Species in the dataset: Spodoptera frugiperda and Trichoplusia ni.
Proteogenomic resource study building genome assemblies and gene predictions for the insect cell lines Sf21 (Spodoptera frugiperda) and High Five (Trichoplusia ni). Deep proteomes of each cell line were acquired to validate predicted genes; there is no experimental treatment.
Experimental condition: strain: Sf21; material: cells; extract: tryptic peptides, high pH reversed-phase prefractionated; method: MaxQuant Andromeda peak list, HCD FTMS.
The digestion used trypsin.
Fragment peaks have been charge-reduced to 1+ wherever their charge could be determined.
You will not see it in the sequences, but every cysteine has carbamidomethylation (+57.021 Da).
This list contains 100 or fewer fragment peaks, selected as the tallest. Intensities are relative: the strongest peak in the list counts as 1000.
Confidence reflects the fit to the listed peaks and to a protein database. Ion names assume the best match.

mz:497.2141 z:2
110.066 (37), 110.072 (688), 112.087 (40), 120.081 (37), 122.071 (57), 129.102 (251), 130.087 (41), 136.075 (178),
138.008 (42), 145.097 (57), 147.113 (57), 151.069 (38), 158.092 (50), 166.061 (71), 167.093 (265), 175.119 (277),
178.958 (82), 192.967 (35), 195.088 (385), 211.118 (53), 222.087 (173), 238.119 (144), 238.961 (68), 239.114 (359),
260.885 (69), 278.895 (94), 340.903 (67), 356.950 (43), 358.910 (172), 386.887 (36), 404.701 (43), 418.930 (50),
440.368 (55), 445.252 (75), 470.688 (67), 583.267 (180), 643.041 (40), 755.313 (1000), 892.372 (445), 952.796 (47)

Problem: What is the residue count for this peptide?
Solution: Length: 8 residues.

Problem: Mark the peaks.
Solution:
175.119,y1
583.267,y4
755.313,y6
892.372,y7
239.114,b2
158.092,y1-NH3
211.118,a2
167.093,HG-CO internal
195.088,HG internal
110.072,Imm-H
112.087,Imm-R-NH3
120.081,Imm-F

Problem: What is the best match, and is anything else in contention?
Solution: THGDCTFR (0.98)